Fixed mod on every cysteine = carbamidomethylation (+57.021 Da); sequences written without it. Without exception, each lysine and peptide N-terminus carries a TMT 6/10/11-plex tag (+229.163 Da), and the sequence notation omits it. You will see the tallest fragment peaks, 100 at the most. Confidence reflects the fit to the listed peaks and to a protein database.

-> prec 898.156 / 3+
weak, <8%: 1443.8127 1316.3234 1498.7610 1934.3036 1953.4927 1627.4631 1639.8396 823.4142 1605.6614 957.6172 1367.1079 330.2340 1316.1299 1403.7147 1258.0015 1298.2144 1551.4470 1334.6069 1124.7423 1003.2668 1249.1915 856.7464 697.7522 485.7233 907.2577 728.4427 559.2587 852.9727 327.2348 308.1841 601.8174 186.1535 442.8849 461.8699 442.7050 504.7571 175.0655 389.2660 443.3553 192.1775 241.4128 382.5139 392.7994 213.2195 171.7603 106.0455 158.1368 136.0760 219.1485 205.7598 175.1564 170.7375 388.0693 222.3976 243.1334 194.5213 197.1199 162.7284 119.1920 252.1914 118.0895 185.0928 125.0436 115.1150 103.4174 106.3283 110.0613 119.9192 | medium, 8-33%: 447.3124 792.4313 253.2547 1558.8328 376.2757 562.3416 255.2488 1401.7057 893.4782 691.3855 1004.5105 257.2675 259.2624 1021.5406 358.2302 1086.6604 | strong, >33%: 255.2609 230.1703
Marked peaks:
376.2757	y1 +K
447.3124	y2 +A
562.3416	y3 +D
691.3855	y4 +E
792.4313	y5 +T
893.4782	y6 +T
1021.5406	y7 +Q
358.2302	b1 +Q
957.6172	b4 +KIE
1086.6604	b5 +E
1443.8127	b8 +LED
1558.8328	b9 +D
1004.5105	y7-NH3
330.2340	a1
230.1703	whole tag
Candidate sequences: {"QKIEELEDDLQTTEDAK": "99%"}
Share of listed intensity explained: 35%; Bond coverage: 12 of 16; Taxon: Mytilus galloprovincialis; Neutral mass: 2691.446 Da; Order not shown by the fragments: K2-E4, L6-D8

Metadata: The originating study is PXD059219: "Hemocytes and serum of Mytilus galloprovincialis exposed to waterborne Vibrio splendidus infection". Sampled organism(s): Mytilus galloprovincialis. Experimental condition: run type: fraction series; material: hemocytes; tmt mix: 5 control and 5 Vibrio splendidus infected pools; fraction: high pH fraction 3. Digest: trypsin. Acquired on LTQ Orbitrap Elite.